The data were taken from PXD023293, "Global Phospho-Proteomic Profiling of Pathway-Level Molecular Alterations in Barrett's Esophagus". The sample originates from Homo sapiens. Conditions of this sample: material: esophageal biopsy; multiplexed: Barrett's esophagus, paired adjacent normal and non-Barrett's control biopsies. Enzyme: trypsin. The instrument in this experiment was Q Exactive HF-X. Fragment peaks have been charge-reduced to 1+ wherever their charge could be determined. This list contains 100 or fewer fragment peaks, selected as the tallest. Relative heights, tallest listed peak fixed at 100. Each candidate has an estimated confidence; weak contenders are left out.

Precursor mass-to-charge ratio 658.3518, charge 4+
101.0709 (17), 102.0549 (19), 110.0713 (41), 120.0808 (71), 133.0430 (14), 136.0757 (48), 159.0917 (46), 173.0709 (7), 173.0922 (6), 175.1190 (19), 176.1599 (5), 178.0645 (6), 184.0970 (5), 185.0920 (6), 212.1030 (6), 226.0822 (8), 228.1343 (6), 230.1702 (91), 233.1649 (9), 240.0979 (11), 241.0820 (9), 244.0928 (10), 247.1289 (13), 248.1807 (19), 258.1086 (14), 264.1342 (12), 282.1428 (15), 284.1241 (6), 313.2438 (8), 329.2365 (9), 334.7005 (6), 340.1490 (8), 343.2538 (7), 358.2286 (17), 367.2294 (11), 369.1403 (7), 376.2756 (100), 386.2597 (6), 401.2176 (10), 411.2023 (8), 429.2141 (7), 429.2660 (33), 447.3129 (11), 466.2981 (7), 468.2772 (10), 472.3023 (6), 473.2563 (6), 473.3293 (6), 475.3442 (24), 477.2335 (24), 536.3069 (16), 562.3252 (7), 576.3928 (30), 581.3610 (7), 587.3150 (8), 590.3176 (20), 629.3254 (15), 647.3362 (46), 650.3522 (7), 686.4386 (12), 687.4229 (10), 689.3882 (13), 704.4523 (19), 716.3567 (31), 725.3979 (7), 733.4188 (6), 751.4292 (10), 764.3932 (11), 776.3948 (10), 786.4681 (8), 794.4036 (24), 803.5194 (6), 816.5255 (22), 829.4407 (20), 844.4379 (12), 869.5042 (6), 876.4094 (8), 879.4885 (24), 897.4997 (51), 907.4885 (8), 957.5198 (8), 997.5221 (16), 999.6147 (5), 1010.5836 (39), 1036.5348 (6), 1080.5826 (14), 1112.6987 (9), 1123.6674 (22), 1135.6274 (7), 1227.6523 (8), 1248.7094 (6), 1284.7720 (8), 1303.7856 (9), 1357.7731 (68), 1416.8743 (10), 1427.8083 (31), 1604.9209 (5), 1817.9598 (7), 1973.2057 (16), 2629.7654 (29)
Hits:
- [+229.1629]-THLSTQLLPPSFWENNC[+57.0215]K[+229.1629], 0.98
Modifications: a TMT 6/10/11-plex tag on the N-terminus, carbamidomethylation on C17 and a TMT 6/10/11-plex tag on K18
Elemental formula: C113[13C]8H186N28[15N]2O33S
Mass error: +2.0 ppm
Matched intensity: 39%
Protein match: Sulfotransferase 1C2 (SULT1C2, O00338)
Order taken from the database: T1-H2, T5-Q6, P9-E14
Peak identities: Imm-Q 101.0709, Imm-E 102.0549, Imm-H 110.0713, Imm-F 120.0808, Imm-C(cam) 133.0430, Imm-W 159.0917, tag ion 230.1702, int. PPS-H2O 264.1342, int. PPS 282.1428, b4++ 334.7005, y1+ 376.2756, int. PPSF 429.2141, b2+ 468.2772, y2+ 536.3069, b3+ 581.3610, y3+ 650.3522, b5-H2O+ 751.4292, y4+ 764.3932, a6+ 869.5042, y5-NH3+ 876.4094, b6-H2O+ 879.4885, b6+ 897.4997, b7+ 1010.5836, b8+ 1123.6674